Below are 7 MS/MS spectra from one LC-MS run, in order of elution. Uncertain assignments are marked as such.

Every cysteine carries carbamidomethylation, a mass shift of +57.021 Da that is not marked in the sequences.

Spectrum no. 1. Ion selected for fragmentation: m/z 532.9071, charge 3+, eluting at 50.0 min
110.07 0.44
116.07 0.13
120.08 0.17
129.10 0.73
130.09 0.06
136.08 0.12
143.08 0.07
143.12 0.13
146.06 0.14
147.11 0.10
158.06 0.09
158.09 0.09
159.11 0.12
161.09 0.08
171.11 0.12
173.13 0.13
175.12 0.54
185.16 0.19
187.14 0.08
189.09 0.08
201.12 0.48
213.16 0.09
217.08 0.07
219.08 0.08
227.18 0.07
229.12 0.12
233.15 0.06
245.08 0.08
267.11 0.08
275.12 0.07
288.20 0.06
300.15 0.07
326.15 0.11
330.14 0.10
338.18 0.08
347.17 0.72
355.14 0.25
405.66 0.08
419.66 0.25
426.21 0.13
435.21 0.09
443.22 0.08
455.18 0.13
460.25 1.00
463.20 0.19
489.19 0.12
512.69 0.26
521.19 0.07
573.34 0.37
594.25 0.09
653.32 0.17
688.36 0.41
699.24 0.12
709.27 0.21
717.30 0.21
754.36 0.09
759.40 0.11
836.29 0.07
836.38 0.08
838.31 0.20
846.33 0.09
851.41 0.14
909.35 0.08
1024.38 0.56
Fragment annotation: {"y1": 175.12, "y3": 347.17, "y4": 460.25, "y5": 573.34, "y6": 688.36, "y7": 759.40, "b2": 189.09, "b3": 326.15, "b4": 463.20, "b5": 594.25, "b6": 709.27, "b6^2+": 355.14, "b7": 838.31, "b7^2+": 419.66, "b8": 909.35, "b8^2+": 455.18, "b9": 1024.38, "b9^2+": 512.69, "y1-NH3": 158.09, "y3-NH3": 330.14, "y4-NH3": 443.22, "a2": 161.09, "a4": 435.21, "int LG-CO": 143.12, "int LG": 171.11, "int DI-CO": 201.12, "int DE-CO": 217.08, "int IL": 227.18, "int DI": 229.12, "int DE": 245.08, "int HH": 275.12, "int ADI": 300.15, "int HHMD": 521.19, "imm. H": 110.07}
Match: STHHMDEADILGDR
Certainty: 80%
Alternatives: STHHMDEADLLGDR, 20%

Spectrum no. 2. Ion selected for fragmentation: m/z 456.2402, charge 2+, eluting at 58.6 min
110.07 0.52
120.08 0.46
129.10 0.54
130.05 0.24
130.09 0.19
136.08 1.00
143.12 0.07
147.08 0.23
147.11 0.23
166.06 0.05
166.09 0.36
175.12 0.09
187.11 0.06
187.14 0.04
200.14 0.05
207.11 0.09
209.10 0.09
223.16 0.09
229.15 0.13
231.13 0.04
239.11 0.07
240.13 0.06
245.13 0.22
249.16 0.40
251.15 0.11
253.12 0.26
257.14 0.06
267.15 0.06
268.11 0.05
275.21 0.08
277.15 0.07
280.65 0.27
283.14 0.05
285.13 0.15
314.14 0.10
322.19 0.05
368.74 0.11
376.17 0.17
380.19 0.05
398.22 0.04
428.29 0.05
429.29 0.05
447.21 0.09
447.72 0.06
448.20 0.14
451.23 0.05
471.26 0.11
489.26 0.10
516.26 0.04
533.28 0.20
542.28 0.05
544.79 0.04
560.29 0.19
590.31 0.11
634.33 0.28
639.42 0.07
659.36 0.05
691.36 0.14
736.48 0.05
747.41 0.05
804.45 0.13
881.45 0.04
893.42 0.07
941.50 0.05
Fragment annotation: {"y1": 166.09, "y2": 253.12, "b2": 239.11, "b3": 376.17, "b4": 489.26, "b4^2+": 245.13, "b5": 560.29, "b5^2+": 280.65, "b6": 659.36, "b5-H2O": 542.28, "int HLA": 322.19, "imm. H": 110.07, "imm. F": 120.08}
Match: HTHLAVSF
Certainty: 98%

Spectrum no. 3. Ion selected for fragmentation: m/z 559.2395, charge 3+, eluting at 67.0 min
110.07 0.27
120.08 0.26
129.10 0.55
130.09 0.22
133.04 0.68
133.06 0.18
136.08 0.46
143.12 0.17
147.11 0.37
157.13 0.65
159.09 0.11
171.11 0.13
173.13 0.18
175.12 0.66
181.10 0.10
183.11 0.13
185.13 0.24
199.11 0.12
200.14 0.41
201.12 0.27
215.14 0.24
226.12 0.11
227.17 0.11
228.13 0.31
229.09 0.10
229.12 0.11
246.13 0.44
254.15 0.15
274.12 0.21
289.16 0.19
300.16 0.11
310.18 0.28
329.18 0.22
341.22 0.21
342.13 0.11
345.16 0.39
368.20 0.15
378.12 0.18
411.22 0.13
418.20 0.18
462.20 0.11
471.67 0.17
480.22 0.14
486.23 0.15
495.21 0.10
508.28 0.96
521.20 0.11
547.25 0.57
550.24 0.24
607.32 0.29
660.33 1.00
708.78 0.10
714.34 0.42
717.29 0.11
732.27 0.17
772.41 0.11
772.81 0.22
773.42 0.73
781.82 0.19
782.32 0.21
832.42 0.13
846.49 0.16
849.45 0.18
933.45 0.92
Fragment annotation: {"y1": 175.12, "y5": 607.32, "y12^2+": 717.29, "y13^2+": 781.82, "y12-NH3^2+": 708.78, "y13-H2O^2+": 772.81, "a2": 215.14, "a3": 329.18, "imm. F": 120.08, "y13^2+ M+1": 782.32}
Match: IENNMDQSVGFVER + a calcium ion in place of two protons (+37.947 Da) (site open)
Certainty: 40%

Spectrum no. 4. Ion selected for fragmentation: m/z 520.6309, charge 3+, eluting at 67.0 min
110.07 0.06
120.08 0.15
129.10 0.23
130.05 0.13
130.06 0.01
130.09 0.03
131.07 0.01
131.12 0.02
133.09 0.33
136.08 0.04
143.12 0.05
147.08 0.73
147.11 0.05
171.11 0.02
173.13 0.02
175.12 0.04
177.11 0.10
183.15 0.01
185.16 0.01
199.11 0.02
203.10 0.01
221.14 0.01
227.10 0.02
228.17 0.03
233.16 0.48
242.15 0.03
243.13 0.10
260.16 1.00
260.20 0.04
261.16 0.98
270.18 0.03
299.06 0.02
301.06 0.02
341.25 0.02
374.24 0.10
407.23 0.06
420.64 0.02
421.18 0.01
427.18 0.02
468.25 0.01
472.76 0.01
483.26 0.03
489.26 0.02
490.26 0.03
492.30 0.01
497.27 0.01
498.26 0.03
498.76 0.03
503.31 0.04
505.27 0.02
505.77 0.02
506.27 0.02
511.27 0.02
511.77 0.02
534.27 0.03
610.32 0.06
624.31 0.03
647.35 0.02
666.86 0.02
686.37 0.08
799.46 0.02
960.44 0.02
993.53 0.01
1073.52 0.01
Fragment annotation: {"y1": 147.11, "y2": 260.20, "y6": 686.37, "y7": 799.46, "y9": 993.53, "y9^2+": 497.27, "y11^2+": 610.32, "y12^2+": 666.86, "b2": 228.17, "b3": 341.25, "y1-H2O": 129.10, "y1-NH3": 130.09, "imm. H": 110.07}
Match: VKLPEGHLPEAELK
Certainty: 90%

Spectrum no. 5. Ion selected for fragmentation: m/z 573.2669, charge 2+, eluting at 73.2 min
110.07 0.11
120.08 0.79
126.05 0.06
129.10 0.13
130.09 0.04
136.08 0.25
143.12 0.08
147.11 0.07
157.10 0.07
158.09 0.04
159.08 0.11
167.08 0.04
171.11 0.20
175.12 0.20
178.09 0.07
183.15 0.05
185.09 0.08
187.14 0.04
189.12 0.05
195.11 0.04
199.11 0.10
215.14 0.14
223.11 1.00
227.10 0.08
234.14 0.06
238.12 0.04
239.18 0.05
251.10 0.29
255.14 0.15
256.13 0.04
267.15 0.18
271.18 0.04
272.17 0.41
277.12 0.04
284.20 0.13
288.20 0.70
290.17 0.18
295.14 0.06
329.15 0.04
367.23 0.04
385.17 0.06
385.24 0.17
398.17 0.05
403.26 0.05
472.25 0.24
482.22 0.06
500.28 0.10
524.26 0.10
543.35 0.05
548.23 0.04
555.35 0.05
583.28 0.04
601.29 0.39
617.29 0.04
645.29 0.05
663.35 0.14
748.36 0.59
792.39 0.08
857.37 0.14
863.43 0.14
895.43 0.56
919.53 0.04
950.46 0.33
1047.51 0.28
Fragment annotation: {"y1": 175.12, "y2": 272.17, "y4": 472.25, "y5": 601.29, "y6": 748.36, "y7": 895.43, "b2": 251.10, "b3": 398.17, "y1-NH3": 158.09, "y2-NH3": 255.14, "y5-H2O": 583.28, "a2": 223.11, "int EP-CO": 199.11, "int EP": 227.10, "int FF-CO": 267.15, "int FE": 277.12, "int FF": 295.14, "imm. F": 120.08, "imm. Y": 136.08}
Match: SYFFEAEPR
Certainty: 99%

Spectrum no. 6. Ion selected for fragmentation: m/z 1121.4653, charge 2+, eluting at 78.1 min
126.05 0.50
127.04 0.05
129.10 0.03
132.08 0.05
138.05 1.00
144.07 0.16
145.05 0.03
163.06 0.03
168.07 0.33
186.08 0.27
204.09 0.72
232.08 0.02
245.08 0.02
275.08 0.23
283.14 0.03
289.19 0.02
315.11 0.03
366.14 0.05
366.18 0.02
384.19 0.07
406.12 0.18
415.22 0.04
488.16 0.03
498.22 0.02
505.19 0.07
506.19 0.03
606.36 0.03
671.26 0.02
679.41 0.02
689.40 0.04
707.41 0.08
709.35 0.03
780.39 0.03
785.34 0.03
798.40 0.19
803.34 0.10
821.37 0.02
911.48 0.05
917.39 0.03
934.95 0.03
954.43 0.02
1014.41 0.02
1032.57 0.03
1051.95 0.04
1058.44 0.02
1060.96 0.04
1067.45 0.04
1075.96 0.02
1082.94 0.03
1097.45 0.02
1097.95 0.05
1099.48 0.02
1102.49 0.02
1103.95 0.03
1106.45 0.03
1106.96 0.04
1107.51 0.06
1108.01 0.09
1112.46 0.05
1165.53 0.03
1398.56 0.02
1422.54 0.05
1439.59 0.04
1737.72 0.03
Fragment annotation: {"y8": 803.34, "y9": 917.39, "y11": 1102.49, "y13": 1422.54, "y16": 1737.72, "b2": 275.08, "b3": 406.12, "b4": 505.19, "b12": 1439.59, "y8-H2O": 785.34, "b4-NH3": 488.16, "p-H2O^2+": 1112.46}
Match: NCMVTTLCCGKNPLGDDEAS
Certainty: 90%

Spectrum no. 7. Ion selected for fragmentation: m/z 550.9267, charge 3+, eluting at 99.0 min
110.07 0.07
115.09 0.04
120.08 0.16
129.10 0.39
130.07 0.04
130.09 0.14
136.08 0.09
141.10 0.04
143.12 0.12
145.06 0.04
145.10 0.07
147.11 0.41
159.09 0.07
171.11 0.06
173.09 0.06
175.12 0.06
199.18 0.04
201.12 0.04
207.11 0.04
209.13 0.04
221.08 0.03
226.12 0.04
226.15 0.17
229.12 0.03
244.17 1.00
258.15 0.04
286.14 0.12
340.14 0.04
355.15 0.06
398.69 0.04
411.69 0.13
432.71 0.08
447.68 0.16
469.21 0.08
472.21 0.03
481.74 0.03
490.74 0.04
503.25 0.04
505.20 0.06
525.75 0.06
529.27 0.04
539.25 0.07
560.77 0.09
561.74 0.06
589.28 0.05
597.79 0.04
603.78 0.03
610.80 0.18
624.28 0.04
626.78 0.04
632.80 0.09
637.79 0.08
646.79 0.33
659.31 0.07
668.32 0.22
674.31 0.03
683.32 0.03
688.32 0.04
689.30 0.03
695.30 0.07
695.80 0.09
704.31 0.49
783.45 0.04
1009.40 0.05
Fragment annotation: {"y1": 147.11, "y2": 244.17, "y7": 688.32, "y12^2+": 626.78, "y13^2+": 683.32, "b3": 286.14, "y1-H2O": 129.10, "y1-NH3": 130.09, "y2-H2O": 226.15, "y13-H2O^2+": 674.31, "a2": 145.06, "a3": 258.15}
Match: DGLLDINIANAGSDPK and a calcium ion in place of two protons (+37.947 Da), position not fixed by the fragments
Certainty: 40%

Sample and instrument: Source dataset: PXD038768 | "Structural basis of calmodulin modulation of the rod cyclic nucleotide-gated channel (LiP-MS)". organism=Bos taurus. The proteins had been digested by trypsin. Instrument and fragmentation method: Orbitrap Exploris 480, HCD.